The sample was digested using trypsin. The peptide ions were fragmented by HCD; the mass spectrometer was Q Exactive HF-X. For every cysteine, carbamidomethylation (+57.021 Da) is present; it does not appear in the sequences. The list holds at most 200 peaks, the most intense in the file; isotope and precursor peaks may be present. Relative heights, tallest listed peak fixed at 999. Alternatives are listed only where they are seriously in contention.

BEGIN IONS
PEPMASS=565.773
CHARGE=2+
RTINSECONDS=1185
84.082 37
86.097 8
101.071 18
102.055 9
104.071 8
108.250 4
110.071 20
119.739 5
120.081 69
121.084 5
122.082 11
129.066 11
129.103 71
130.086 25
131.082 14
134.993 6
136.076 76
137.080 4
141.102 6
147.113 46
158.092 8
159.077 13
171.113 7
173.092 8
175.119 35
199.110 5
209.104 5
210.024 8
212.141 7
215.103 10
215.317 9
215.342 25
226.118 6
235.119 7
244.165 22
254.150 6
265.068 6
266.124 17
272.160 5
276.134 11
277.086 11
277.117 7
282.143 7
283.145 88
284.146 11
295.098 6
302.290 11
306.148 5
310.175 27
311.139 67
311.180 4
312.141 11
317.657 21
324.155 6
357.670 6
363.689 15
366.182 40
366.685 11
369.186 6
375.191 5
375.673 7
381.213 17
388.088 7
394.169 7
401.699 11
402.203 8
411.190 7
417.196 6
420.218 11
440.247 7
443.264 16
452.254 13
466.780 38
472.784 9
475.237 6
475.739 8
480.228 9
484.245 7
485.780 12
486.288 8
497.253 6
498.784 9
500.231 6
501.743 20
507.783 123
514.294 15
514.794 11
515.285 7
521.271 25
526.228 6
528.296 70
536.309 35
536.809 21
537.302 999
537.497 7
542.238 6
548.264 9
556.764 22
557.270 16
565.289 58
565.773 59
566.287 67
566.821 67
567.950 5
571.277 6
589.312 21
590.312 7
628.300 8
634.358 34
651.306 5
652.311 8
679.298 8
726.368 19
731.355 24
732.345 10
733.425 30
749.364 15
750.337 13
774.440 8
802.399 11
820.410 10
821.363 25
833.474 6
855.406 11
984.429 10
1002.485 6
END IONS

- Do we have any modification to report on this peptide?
  None.

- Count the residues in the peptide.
  10 residues long.

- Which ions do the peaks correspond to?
  147.113 [y1 +K], 310.175 [y2 +Y], 381.213 [y3 +A], 452.254 [y4 +A], 589.312 [y5 +H], 726.368 [y6 +H], 363.689 [y6++], 855.406 [y7 +E], 1002.485 [y8 +F], 501.743 [y8++], 129.066 [b2 +GA], 276.134 [b3 +F], 542.238 [b5 +EH], 679.298 [b6 +H], 750.337 [b7 +A], 375.673 [b7++], 821.363 [b8 +A], 411.190 [b8++], 984.429 [b9 +Y], 129.103 [y1-H2O], 130.086 [y1-NH3], 101.071 [a2], 556.764 [precursor-H2O++], 565.773 [precursor++], 84.082 [imm(K-NH3)], 102.055 [imm(E)], 110.071 [imm(H)], 120.081 [imm(F)], 136.076 [imm(Y)], 121.084 [imm(F) isotope], 137.080 [imm(Y) isotope], 311.180 [y2 isotope], 557.270 [precursor-H2O++ isotope], 590.312 [y5 isotope]

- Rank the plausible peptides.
  GAFEHHAAYK
Reliability: 99%

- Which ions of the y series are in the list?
  y1, y2, y3, y4, y5, y6, y7 and y8.

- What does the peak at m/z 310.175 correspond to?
  The signal at m/z 310.175 corresponds to y2, namely the last 2 residues (YK), charge 1+.